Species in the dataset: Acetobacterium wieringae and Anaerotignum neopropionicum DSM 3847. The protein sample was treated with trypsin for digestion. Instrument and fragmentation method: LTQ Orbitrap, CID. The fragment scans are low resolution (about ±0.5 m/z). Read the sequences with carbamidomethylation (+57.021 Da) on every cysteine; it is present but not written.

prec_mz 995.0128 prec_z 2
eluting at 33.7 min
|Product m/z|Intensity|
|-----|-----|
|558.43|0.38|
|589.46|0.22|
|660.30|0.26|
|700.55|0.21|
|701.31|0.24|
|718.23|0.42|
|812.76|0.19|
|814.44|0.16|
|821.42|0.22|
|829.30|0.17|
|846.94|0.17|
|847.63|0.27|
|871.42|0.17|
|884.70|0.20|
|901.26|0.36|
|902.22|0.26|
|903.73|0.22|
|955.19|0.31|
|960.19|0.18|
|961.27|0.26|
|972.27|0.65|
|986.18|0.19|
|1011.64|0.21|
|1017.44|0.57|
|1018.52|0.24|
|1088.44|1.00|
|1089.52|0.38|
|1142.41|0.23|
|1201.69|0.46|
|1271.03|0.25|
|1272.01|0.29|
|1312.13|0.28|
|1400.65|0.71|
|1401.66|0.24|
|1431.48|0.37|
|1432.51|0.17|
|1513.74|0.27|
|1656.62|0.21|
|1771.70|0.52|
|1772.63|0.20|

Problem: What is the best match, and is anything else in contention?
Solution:
  SPYQIAQLAGIECPKDAK: near certain, 99%

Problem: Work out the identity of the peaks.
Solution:
558.43  y5
589.46  b5
660.30  b6
701.31  y6-NH3 or y13++
718.23  y6
821.42  y15++
829.30  y7-H2O
847.63  y7
901.26  b8
902.22  b8 isotope
960.19  y8
972.27  b9
986.18  precursor-H2O++
1011.64  b10-H2O
1017.44  y9
1018.52  y9 isotope
1088.44  y10
1089.52  y10 isotope
1142.41  b11
1201.69  y11
1400.65  y13
1401.66  y13 isotope
1431.48  b13
1432.51  b13 isotope
1513.74  y14
1656.62  b15
1771.70  b16
1772.63  b16 isotope

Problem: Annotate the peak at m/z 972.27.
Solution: Ion b9 is the peak at m/z 972.27: the first 9 residues (SPYQIAQLA), charge 1+.

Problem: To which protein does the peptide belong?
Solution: Aldehyde-alcohol dehydrogenase (adhE, A0A136WFY6, Anaerotignum neopropionicum), residues 315 to 332.

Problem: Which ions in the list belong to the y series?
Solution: y5, y6, y7, y8, y9, y10, y11, y13, y14 and y15.